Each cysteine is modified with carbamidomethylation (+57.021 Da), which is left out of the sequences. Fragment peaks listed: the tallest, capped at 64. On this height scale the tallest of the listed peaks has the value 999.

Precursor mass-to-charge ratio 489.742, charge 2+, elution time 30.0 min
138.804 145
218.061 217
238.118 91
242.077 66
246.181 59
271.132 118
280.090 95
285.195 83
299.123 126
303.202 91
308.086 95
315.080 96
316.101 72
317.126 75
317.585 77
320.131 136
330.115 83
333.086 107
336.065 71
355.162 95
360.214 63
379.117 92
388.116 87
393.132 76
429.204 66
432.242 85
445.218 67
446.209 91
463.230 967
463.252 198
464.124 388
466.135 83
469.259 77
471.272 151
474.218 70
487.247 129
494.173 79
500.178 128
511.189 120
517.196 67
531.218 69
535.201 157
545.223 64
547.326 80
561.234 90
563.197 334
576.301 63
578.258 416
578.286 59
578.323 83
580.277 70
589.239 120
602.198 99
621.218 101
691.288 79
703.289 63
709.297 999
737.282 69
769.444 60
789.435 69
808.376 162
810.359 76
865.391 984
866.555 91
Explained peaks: 246.181 -> y2 +VK; 303.202 -> y3 +G; 463.230 -> y4 +C; 578.258 -> y5 +D; 709.297 -> y6 +M; 808.376 -> y7 +V; 865.391 -> y8 +G; 446.209 -> y4-NH3; 561.234 -> y5-NH3; 691.288 -> y6-H2O; 218.061 -> int. CG; 317.126 -> int. CGV; 333.086 -> int. DCG; 464.124 -> int. MDCG
Peptide call: IGVMDCGVK (prob. 99%)
Mods: only the fixed ones
Chemical formula: C40H71N11O13S2
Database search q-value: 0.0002
Protein: Zona pellucida sperm-binding protein 4-like (LOC116065541, A0A8D0A457)
Residues: 231-239

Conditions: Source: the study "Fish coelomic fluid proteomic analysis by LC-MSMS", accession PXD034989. Peptides were produced with trypsin as the protease. Instrument | timsTOF Pro.